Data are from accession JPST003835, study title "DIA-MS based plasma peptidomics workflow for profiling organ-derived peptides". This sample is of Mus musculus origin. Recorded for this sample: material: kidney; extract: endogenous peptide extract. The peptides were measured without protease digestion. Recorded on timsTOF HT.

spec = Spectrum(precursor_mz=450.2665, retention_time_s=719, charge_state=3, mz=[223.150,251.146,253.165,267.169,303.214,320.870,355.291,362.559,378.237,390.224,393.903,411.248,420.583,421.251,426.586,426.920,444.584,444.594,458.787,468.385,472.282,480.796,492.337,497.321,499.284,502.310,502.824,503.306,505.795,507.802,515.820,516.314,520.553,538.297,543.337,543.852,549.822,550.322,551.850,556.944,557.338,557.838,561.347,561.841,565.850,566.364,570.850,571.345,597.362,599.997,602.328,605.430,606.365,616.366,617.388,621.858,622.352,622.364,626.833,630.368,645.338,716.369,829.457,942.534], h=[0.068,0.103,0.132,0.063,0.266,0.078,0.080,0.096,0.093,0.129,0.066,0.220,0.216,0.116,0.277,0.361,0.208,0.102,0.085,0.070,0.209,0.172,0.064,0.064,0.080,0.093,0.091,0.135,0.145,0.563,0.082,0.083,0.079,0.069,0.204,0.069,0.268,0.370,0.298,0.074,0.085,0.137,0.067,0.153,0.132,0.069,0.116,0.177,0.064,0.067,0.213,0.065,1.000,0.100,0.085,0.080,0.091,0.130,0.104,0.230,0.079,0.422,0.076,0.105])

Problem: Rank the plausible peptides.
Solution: HIRIINGRAVEA [99%]

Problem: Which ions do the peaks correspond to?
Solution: 602.328: y6 | 716.369: y7 | 829.457: y8 | 942.534: y9 | 549.822: y10²⁺ | 606.365: y11²⁺ | 251.146: b2 | 480.796: b8²⁺ | 516.314: b9²⁺ | 565.850: b10²⁺ | 630.368: b11²⁺ | 597.362: y11-H2O²⁺ | 390.224: b3-NH3 | 503.306: b4-NH3 | 472.282: b8-NH3²⁺ | 507.802: b9-NH3²⁺ | 557.338: b10-NH3²⁺ | 621.858: b11-NH3²⁺ | 444.594: parent-NH3³⁺ | 497.321: int RIIN

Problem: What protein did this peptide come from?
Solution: Isocitrate dehydrogenase [NAD] subunit gamma 1, mitochondrial (Idh3g, P70404), residues 382 to 393.

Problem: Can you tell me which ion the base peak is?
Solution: mz=606.365; ion=y11²⁺; description=the last 11 residues (IRIINGRAVEA), charge 2+

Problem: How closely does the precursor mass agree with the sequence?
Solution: Error in ppm: +3.1 (calculated m/z 450.2651).